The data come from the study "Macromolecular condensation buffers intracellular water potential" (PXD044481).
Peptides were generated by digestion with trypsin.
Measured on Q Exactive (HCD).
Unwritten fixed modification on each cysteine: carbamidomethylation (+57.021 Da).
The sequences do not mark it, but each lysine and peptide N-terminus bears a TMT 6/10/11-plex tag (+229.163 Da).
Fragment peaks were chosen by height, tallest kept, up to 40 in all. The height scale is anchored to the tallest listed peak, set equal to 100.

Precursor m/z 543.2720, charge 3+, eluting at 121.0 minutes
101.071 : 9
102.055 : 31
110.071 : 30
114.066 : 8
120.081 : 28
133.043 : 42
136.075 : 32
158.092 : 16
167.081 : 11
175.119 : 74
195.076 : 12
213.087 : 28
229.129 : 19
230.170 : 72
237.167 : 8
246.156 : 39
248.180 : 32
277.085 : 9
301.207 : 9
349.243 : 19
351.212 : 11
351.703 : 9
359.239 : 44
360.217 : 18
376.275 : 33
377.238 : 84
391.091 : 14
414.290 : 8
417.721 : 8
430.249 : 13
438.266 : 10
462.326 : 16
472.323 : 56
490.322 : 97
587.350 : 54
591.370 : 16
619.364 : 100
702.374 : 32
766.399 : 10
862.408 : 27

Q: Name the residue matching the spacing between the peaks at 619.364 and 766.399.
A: The residue matching the gap of 147.035 is methionine (M) with oxidation, residue mass 147.035.

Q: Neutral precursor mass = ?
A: 1626.794 Da. Working: subtract the proton mass 1.00728 from the m/z, then multiply by 3.

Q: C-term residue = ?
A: The residue is arginine (R).

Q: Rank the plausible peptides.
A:
* FLEM(ox)CDDLLAR	near certain, 99%

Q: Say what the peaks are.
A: 102.055 [imm(E)]; 120.081 [imm(F)]; 133.043 [imm(C(cam))]; 158.092 [y1-NH3]; 175.119 [y1]; 229.129 [y2-NH3]; 230.170 [intact tag]; 246.156 [y2]; 277.085 [internal EM(ox)]; 349.243 [a1]; 359.239 [y3]; 377.238 [b1]; 391.091 [internal CDD]; 462.326 [a2]; 472.323 [y4]; 490.322 [b2]; 587.350 [y5]; 591.370 [a3]; 619.364 [b3]; 702.374 [y6]; 766.399 [b4]; 862.408 [y7]

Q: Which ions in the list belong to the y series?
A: y1, y2, y3, y4, y5, y6 and y7.

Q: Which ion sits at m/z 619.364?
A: Peak at m/z 619.364, assigned b3: the first 3 residues (FLE), charge 1+.

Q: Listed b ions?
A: b1, b2, b3 and b4.

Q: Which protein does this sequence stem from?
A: Heat shock 70 kDa protein 4 (Hspa4, Q61316), residues 306 to 316.